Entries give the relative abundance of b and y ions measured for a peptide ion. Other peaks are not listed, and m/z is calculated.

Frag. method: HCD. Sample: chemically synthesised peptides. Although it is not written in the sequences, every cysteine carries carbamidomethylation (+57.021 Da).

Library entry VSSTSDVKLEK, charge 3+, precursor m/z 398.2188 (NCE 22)
147.113   0.03 y1
187.108   0.13 b2
308.705   0.11 y5(2+)
389.239   0.02 y3
409.735   0.04 y7(2+)
460.258   0.10 y8(2+)
503.774   0.62 y9(2+)
517.334   0.02 y4
547.290   1.00 y10(2+)
577.246   0.02 b6
616.403   0.02 y5
731.430   0.02 y6
818.462   0.08 y7
919.509   0.03 y8

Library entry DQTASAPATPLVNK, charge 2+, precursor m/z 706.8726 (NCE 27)
147.113   0.02 y1
244.093   0.34 b2
261.156   0.10 y2
345.140   0.15 b3
360.224   0.04 y3
416.178   0.05 b4
420.253   0.04 y8(2+)
503.210   0.04 b5
570.361   0.26 y5
574.247   0.05 b6
671.409   0.07 y6
742.446   0.02 y7
839.499   1.00 y8
843.384   0.02 b9
910.536   0.22 y9
997.568   0.44 y10
1068.605   0.20 y11
1169.652   0.21 y12

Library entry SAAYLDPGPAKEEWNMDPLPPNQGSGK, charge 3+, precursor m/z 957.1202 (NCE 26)
147.113   0.01 y1
159.076   0.05 b2
204.134   0.01 y2
230.114   0.19 b3
291.166   0.01 y3
348.188   0.05 y4
392.701   0.28 y8(2+)
393.177   0.15 b4
476.246   0.02 y5
497.769   0.09 y10(2+)
506.261   0.10 b5
555.283   0.01 y11(2+)
590.289   0.02 y6
621.288   0.16 b6
665.320   0.01 b13(2+)
677.825   0.01 y13(2+)
687.342   0.07 y7
718.341   0.01 b7
758.359   0.02 b14(2+)
775.362   0.02 b8
784.395   1.00 y8
815.381   0.06 b15(2+)
835.386   0.01 y15(2+)
880.901   0.03 b16(2+)
897.479   0.04 y9
938.415   0.09 b17(2+)
943.452   0.01 b10
986.941   0.02 b18(2+)
994.532   0.42 y10
1043.483   0.04 b19(2+)
1047.999   0.02 y19(2+)
1076.510   0.03 y20(2+)
1109.559   0.13 y11
1125.036   0.37 y21(2+)
1140.536   0.03 b21(2+)
1182.550   0.07 y22(2+)
1200.589   0.01 b12
1239.092   0.04 y23(2+)
1240.599   0.06 y12
1320.624   0.02 y24(2+)
1329.632   0.04 b13
1354.642   0.02 y13
1515.711   0.02 b14
1629.754   0.01 b15
1875.822   0.03 b17

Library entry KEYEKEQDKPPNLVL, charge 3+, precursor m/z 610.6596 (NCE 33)
132.102   0.97 y1
211.108   0.03 b3(2+)
231.170   1.00 y2
258.145   0.36 b2
339.676   0.02 b5(2+)
344.254   0.01 y3
404.198   0.19 b6(2+)
421.208   0.27 b3
468.227   0.12 b7(2+)
525.741   0.30 b8(2+)
550.251   0.42 b4
576.817   0.02 y10(2+)
589.788   0.21 b9(2+)
638.314   0.28 b10(2+)
640.864   0.04 y11(2+)
652.403   0.23 y6
678.346   0.30 b5
686.841   0.15 b11(2+)
743.862   0.89 b12(2+)
780.498   0.04 y7
786.917   0.38 y13(2+)
800.404   0.99 b13(2+)
807.388   0.09 b6
849.938   0.14 b14(2+)
851.438   0.06 y14(2+)
895.525   0.04 y8
935.447   0.06 b7
1023.583   0.03 y9
1050.474   0.21 b8
1178.569   0.04 b9

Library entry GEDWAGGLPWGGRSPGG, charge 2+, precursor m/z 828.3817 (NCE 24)
187.071   0.01 b2
230.114   0.09 y3
302.098   0.04 b3
317.146   0.04 y4
435.714   0.02 y9(2+)
473.247   0.02 y5
488.178   0.04 b4
492.257   0.01 y10(2+)
530.268   0.05 y6
549.278   0.01 y12(2+)
559.215   0.10 b5
584.797   0.01 y13(2+)
587.290   0.16 y7
616.236   0.03 b6
670.313   0.01 b13(2+)
673.258   0.05 b7
677.836   0.05 y14(2+)
713.829   0.01 b14(2+)
735.350   0.02 y15(2+)
762.355   0.01 b15(2+)
773.369   0.04 y8
786.342   0.29 b8
790.866   0.01 b16(2+)
799.871   0.01 y16(2+)
870.422   1.00 y9
883.394   0.02 b9
983.506   0.05 y10
1040.527   0.07 y11
1069.474   0.03 b10
1097.549   0.24 y12
1126.495   0.01 b11
1168.586   0.10 y13
1183.517   0.01 b12
1339.618   0.02 b13
1354.665   0.01 y14
1426.650   0.04 b14
1469.692   0.01 y15

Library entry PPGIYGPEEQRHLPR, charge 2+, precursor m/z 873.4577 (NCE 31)
175.119   0.20 y1
252.134   0.07 b3
272.172   0.37 y2
365.218   0.17 b4
385.256   0.09 y3
522.315   0.29 y4
528.282   0.15 b5
581.310   0.05 y9(2+)
609.821   0.10 y10(2+)
681.333   0.05 b12(2+)
691.352   0.21 y11(2+)
737.875   0.16 b13(2+)
776.405   1.00 y13(2+)
786.402   0.13 b14(2+)
806.474   0.27 y6
811.398   0.19 b8
824.931   0.94 y14(2+)
935.517   0.13 y7
940.441   0.25 b9
1161.612   0.05 y9
1218.634   0.12 y10
1224.601   0.09 b11
1361.660   0.06 b12
1381.697   0.11 y11
1474.744   0.16 b13
1571.797   0.05 b14

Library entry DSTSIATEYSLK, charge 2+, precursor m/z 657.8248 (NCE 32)
147.113   0.04 y1
203.066   0.11 b2
260.197   0.04 y2
304.114   0.03 b3
347.229   0.11 y3
391.146   0.09 b4
504.230   0.02 b5
510.292   0.13 y4
639.335   0.08 y5
740.383   0.25 y6
811.420   1.00 y7
924.504   0.25 y8
1011.536   0.22 y9
1112.583   0.05 y10

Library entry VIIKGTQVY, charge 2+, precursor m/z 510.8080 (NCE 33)
182.081   1.00 y1
213.160   0.53 b2
281.150   0.26 y2
306.708   0.01 b6(2+)
326.244   0.08 b3
370.737   0.05 b7(2+)
409.208   0.02 y3
454.339   0.03 b4
511.360   0.04 b5
567.277   0.01 y5
612.408   0.09 b6
695.372   0.15 y6
740.466   0.61 b7
808.456   0.47 y7
839.535   0.12 b8
921.540   0.05 y8

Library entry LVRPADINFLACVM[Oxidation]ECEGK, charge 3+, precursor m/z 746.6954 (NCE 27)
147.113   0.08 y1
204.134   0.16 y2
213.160   0.02 b2
333.177   0.05 y3
369.261   0.04 b3
434.681   0.04 y7(2+)
440.256   0.38 b8(2+)
493.208   0.15 y4
513.790   0.89 b9(2+)
514.696   0.29 y8(2+)
550.214   0.19 y9(2+)
570.332   0.34 b10(2+)
605.851   0.19 b11(2+)
606.757   0.08 y10(2+)
622.250   0.17 y5
652.378   0.20 b6
680.291   0.03 y11(2+)
685.866   0.05 b12(2+)
765.462   0.20 b7
769.286   0.51 y6
868.354   0.37 y7
879.505   0.80 b8
1017.976   0.03 b17(2+)
1026.573   0.80 b9
1028.385   0.62 y8
1099.422   1.00 y9
1139.657   0.19 b10
1210.694   0.20 b11
1212.506   0.18 y10
1359.574   0.04 y11
1370.725   0.05 b12

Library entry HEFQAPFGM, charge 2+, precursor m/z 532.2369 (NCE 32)
150.058   0.51 y1
207.080   0.44 y2
267.109   0.17 b2
271.622   0.06 b4(2+)
307.140   0.09 b5(2+)
354.148   0.06 y3
355.666   0.05 b6(2+)
414.177   0.07 b3
451.201   0.23 y4
522.238   0.05 y5
542.236   0.20 b4
613.273   1.00 b5
710.326   0.04 b6
857.394   0.14 b7
914.416   0.10 b8

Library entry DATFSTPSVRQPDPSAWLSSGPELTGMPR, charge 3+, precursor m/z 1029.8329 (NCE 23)
175.119   0.04 y1
187.071   0.06 b2
272.172   0.17 y2
288.119   0.17 b3
435.187   0.04 b4
450.734   0.08 y8(2+)
460.234   0.09 y4
522.219   0.04 b5
561.281   0.12 y5
566.277   0.03 y11(2+)
595.794   0.03 b11(2+)
623.267   0.08 b6
674.365   0.05 y6
803.408   0.06 y7
829.394   0.12 b16(2+)
843.419   0.13 y16(2+)
900.461   0.34 y8
922.434   0.16 b17(2+)
949.459   0.10 y18(2+)
957.482   0.41 y9
978.976   0.15 b18(2+)
1013.489   0.07 y19(2+)
1022.492   0.07 b19(2+)
1044.514   0.31 y10
1062.521   0.03 b10
1091.539   0.09 y20(2+)
1131.546   0.81 y11
1141.073   0.04 y21(2+)
1184.589   0.03 y22(2+)
1190.580   0.09 b11
1233.116   1.00 y23(2+)
1244.630   0.29 y12
1283.640   0.18 y24(2+)
1327.156   0.30 y25(2+)
1400.690   0.07 y26(2+)
1402.660   0.11 b13
1408.663   0.03 b27(2+)
1430.710   0.12 y13
1451.214   0.03 y27(2+)
1486.732   0.03 y28(2+)
1501.747   0.04 y14
1657.782   0.06 b16
1685.832   0.07 y16
1956.945   0.03 b18